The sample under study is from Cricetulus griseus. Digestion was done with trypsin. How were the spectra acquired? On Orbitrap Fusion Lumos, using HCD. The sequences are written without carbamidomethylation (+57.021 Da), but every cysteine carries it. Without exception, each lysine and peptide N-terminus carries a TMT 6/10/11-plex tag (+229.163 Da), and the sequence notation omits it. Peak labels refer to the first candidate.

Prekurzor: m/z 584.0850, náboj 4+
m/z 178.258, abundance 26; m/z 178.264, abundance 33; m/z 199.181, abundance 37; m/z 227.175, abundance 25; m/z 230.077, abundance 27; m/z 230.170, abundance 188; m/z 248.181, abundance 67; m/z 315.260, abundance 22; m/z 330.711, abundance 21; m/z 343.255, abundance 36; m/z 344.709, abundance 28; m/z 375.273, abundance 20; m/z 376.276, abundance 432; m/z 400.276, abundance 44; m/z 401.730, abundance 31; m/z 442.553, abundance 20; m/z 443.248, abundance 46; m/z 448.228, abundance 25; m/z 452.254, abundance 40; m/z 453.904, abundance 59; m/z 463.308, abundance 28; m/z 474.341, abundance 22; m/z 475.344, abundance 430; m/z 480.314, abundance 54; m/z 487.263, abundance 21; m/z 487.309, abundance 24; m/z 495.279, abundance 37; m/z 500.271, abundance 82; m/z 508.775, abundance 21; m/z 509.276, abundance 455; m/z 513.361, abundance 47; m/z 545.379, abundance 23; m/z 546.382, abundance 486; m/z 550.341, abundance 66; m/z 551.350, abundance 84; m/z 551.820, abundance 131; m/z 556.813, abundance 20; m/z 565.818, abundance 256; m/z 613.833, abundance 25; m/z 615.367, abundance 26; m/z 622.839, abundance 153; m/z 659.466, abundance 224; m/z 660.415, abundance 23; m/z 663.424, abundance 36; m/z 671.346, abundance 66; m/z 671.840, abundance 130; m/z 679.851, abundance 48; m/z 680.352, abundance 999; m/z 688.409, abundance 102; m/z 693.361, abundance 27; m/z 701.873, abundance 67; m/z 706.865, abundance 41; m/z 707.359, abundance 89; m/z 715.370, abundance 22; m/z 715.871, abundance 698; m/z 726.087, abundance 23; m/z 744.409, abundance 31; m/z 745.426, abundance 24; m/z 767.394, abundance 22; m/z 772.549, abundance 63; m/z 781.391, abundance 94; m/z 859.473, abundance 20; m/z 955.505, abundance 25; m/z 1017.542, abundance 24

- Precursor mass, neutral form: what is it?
  2332.311 Da [(m/z − 1.00728) × 4].

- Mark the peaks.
  y1 +K at 376.276; y2 +V at 475.344; y3 +A at 546.382; y4 +L at 659.466; y5 +L at 772.549; b1 +I at 343.255; b2 +H at 480.314; b3 +A at 551.350; b4 +H at 688.409; b4^2 at 344.709; b5 +G at 745.426; b6^2 +G at 401.730; b7^2 +T at 452.254; b8 +N at 1017.542; b8^2 at 509.276; b9^2 +I at 565.818; b10^2 +N at 622.839; b11^2 +D at 680.352; b11^3 at 453.904; b12^2 +A at 715.871; b13^2 +M at 781.391; b7-H2O^2 at 443.248; b8-H2O^2 at 500.271; b9-H2O^2 at 556.813; b10-H2O^2 at 613.833; b11-H2O^2 at 671.346; b11-NH3^2 at 671.840; b12-H2O^2 at 706.865; b12-NH3^2 at 707.359; a1 at 315.260; a4 at 660.415; internal LL-CO at 199.181; internal LL at 227.175; internal ND at 230.077; tag ion at 230.170

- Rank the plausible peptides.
  IHAHGGTNINDAMLLAVK
Estimated confidence: near certain, 99%

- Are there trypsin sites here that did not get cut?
  No.

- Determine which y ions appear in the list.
  y1, y2, y3, y4 and y5.

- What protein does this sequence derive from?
  Inter alpha-trypsin inhibitor, heavy chain 4 (A0A8C2LBK2), residues 344 to 361 (not unique: other genes encoding it, 5).

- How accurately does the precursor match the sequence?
  Since the calculated m/z is 584.0846, the error works out to +0.8 ppm.